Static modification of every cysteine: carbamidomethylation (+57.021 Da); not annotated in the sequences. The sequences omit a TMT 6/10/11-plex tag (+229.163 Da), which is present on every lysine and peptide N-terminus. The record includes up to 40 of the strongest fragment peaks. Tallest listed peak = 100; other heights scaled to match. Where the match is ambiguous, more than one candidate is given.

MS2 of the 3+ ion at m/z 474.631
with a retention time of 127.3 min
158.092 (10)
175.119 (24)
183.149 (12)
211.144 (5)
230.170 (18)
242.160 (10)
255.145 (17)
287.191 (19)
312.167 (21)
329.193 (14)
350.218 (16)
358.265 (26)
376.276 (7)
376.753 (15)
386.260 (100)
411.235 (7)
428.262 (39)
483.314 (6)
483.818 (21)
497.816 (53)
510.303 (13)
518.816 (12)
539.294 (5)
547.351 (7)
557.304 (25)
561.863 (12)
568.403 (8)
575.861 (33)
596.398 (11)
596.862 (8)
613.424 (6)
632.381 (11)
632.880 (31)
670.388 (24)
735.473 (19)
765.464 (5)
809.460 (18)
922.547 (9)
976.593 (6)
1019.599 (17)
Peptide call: GVPIRLEVGPR
Reliability: 99%
Other contenders: none found
Formula: C61[13C]4H113N18[15N]O16; Theoretical neutral mass: 1420.8717 Da; Bond coverage: 10 of 10; Protein: Bifunctional glutamate/proline--tRNA ligase (EPRS1, P07814); Measured neutral mass: 1420.871 Da
Marked peaks:
mz,ion
175.119,y1
329.193,y3
428.262,y4
557.304,y5
670.388,y6
518.816,y9^2
287.191,b1
386.260,b2
483.314,b3
596.398,b4
376.753,b5^2
497.816,b7^2
547.351,b8^2
575.861,b9^2
158.092,y1-NH3
255.145,y2-NH3
312.167,y3-NH3
411.235,y4-NH3
539.294,y5-H2O
809.460,y7-NH3
922.547,y8-NH3
1019.599,y9-NH3
510.303,y9-NH3^2
735.473,b5-NH3
358.265,a2
568.403,a4
183.149,int PI-CO
211.144,int PI
230.170,intact tag

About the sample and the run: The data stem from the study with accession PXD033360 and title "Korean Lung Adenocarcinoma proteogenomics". The sample was prepared from Homo sapiens. Conditions of this sample: material: lung tissue; clinical group: never-smoker lung adenocarcinoma without EGFR or ALK alteration; extract: tryptic peptides, high-pH reversed-phase fraction, global proteome; fraction: 11. Peptides were generated by digestion with trypsin. Recorded with HCD fragmentation (instrument: Q Exactive).